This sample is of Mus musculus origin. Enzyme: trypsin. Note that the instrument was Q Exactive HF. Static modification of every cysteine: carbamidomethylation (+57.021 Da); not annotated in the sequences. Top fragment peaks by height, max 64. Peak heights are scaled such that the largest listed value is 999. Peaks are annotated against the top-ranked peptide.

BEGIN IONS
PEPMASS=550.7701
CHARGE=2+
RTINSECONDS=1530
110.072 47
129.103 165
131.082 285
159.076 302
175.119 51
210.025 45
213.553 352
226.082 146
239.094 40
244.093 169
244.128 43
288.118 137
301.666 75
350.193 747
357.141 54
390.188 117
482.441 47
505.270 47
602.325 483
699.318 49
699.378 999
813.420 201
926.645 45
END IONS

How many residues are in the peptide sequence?
Length: 11 residues.

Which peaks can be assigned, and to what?
175.119 = y1 +R | 505.270 = y5 | 602.325 = y6 +P | 301.666 = y6^2 | 699.378 = y7 +P | 350.193 = y7^2 | 813.420 = y8 +N | 159.076 = b2 +SA | 288.118 = b3 +E | 131.082 = a2 | 226.082 = int EN-H2O | 244.093 = int EN | 244.128 = int GSV

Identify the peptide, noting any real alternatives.
SAENPPSGSVR
Confidence: 99%
Competing matches: n/a

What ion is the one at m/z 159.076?
The signal at m/z 159.076 is annotated b2: the first 2 residues (SA), charge 1+.

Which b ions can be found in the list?
b2 and b3.

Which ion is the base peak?
m/z 699.378 corresponds to y7, i.e. the last 7 residues (PPSGSVR), charge 1+.

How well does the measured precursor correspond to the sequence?
Calculation gives m/z 550.7702, hence an error of -0.1 ppm.